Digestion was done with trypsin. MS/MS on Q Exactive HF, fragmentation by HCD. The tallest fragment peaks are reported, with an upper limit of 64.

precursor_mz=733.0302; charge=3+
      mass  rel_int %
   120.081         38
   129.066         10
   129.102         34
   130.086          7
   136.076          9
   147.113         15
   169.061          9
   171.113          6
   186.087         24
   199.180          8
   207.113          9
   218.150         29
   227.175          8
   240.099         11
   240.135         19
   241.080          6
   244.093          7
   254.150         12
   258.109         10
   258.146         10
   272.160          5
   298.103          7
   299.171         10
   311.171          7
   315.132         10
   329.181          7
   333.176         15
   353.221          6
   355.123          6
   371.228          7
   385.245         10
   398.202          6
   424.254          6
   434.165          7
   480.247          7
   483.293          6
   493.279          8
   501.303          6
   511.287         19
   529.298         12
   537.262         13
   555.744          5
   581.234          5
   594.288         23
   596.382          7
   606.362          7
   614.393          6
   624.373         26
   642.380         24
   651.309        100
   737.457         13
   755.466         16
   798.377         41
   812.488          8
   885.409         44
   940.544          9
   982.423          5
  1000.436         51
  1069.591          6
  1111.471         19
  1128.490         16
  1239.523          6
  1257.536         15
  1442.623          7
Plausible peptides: {"EKASIILGQEQDSFGGGFDAK": 0.99}
PTMs: none
Formula: C96H149N25O34
Monoisotopic mass: 2196.0699 Da
Precursor mass error: -0.5 ppm
Share of listed intensity explained: 87%
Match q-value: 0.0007
Neutral mass: 2196.069 Da
Residues the ladder does not order: E1-K2, S4-I5
Peak assignments:
120.081,immonium F
129.102,y(1)-H2O
130.086,y(1)-NH3
147.113,y(1)
171.113,int. LG
186.087,int. GQ
199.180,int. II-CO
218.150,y(2)
227.175,int. II
240.099,int. QE-H2O
240.135,b(2)-H2O
244.093,int. QD
254.150,int. ASI-H2O
258.109,int. QE
258.146,b(2)
272.160,int. ASI
299.171,int. LGQ
311.171,b(3)-H2O
315.132,int. GQE
329.181,b(3)
333.176,y(3)
385.245,int. ASII
398.202,b(4)-H2O
480.247,y(4)
501.303,a(5)
511.287,b(5)-H2O
529.298,b(5)
537.262,y(5)
555.744,y(11)-H2O++
594.288,y(6)
624.373,b(6)-H2O
642.380,b(6)
651.309,y(7)
737.457,b(7)-H2O
755.466,b(7)
798.377,y(8)
812.488,b(8)
885.409,y(9)
940.544,b(9)
982.423,y(10)-H2O
1000.436,y(10)
1069.591,b(10)
1111.471,y(11)-NH3
1128.490,y(11)
1239.523,y(12)-H2O
1257.536,y(12)
1442.623,y(14)